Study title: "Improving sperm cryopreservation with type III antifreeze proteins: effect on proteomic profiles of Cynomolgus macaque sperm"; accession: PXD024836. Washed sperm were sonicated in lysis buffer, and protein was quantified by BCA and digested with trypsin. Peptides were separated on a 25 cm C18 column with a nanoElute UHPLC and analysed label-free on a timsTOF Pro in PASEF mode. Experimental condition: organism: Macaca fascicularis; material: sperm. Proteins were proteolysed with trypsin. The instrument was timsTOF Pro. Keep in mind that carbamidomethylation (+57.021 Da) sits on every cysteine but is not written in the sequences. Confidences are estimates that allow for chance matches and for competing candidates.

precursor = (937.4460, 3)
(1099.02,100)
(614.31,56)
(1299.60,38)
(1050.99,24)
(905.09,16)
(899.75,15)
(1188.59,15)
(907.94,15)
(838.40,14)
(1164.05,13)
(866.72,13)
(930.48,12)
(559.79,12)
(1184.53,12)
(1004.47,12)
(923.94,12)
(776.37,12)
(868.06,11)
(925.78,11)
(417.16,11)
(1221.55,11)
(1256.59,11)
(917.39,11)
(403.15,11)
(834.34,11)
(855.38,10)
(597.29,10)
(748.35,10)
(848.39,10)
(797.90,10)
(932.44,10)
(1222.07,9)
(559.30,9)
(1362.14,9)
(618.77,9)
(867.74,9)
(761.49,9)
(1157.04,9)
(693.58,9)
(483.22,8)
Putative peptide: VISADQPCVDVFYQALTYVQSNHR (low, 60%)
Fragment ions: y18^2+ (1099.02); b6 (614.31); y22^2+ (1299.60); y10 (1188.59); y22^3+ (866.72); y9^2+ M+1 (559.79); b11 (1184.53); y8 (1004.47); b6-NH3 (597.29); y9^2+ (559.30)